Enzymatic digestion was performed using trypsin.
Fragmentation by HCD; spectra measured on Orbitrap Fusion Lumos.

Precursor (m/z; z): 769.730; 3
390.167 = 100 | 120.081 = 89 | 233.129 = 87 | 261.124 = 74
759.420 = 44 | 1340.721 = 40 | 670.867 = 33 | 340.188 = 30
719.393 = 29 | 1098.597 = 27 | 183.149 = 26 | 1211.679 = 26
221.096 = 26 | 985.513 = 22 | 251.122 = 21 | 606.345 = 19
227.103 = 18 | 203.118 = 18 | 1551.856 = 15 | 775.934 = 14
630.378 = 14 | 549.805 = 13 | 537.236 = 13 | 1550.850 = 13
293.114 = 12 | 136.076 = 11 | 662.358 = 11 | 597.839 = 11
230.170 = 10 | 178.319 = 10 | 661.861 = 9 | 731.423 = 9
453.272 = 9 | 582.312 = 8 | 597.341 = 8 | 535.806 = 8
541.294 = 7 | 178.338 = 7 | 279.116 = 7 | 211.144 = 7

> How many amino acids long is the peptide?
Residue count: 18.

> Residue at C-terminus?
Alanine, i.e. A.

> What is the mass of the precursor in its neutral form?
Multiplying (m/z − 1.00728) by 3 gives a neutral mass of 2306.168 Da.

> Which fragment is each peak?
221.10 = y2 +MA, 630.38 = b4, 759.42 = b5 +E, 985.51 = b7 +PE, 1098.60 = b8 +L, 549.81 = b8++, 1211.68 = b9 +L, 606.35 = b9++, 1340.72 = b10 +E, 670.87 = b10++, 719.39 = b11++ +P, 1550.85 = b12 +I, 775.93 = b12++, 541.29 = b8-NH3++, 597.34 = b9-H2O++, 661.86 = b10-H2O++, 662.36 = b10-NH3++, 731.42 = a5, 183.15 = internal-PI-CO, 211.14 = internal-PI, 227.10 = internal-EP, 233.13 = internal-PY-CO, 251.12 = internal-FM-CO, 261.12 = internal-PY, 279.12 = internal-FM, 293.11 = internal-YE, 340.19 = internal-PEL, 390.17 = internal-PYE, 453.27 = internal-PELL, 537.24 = internal-PYEF, 582.31 = internal-PELLE, 120.08 = Imm-F, 136.08 = Imm-Y, 230.17 = whole tag, 597.84 = b9-H2O++ isotope, 1551.86 = b12 isotope

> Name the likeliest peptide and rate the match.
1. TNGK(tmt)EPELLEPIPYEFMA: 99%

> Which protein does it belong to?
Large ribosomal subunit protein eL21 (RPL21, P46778), residues 143 to 160.

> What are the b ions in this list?
b4, b5, b7, b8, b9, b10, b11 and b12.

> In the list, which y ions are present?
y2.